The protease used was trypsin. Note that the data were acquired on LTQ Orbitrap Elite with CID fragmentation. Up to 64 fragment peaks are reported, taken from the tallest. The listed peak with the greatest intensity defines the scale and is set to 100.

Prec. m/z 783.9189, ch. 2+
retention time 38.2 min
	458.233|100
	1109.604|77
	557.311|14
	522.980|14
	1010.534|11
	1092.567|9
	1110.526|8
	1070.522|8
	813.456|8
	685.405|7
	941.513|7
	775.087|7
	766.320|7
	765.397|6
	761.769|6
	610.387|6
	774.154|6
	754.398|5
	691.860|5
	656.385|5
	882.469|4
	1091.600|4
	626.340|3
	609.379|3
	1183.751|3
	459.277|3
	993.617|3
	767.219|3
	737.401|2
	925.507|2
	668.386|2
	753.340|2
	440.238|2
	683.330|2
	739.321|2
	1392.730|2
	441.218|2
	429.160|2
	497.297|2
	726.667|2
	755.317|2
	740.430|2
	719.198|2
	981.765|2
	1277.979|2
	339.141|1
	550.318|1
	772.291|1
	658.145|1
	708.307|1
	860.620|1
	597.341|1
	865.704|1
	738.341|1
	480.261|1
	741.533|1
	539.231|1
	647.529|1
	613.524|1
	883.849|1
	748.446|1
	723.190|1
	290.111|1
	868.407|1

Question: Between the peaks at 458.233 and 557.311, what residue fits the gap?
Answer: Delta = 99.078; match: valine (V) (residue mass 99.068).

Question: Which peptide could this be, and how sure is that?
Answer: ALAQLEQQQVPADR
Assignment confidence: 0.99

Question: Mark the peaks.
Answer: 458.233 y4, 1109.604 b10, 557.311 y5, 1010.534 b9, 1092.567 b10-NH3, 1070.522 y9, 941.513 y8, 754.398 b7, 691.860 y12(2+), 882.469 b8, 1091.600 b10-H2O, 626.340 b6, 737.401 b7-NH3, 440.238 y4-H2O, 683.330 y12-NH3(2+), 1392.730 b13, 441.218 y4-NH3, 497.297 b5

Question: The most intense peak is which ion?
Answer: What appears at m/z 458.233 is y4, namely the last 4 residues (PADR), charge 1+.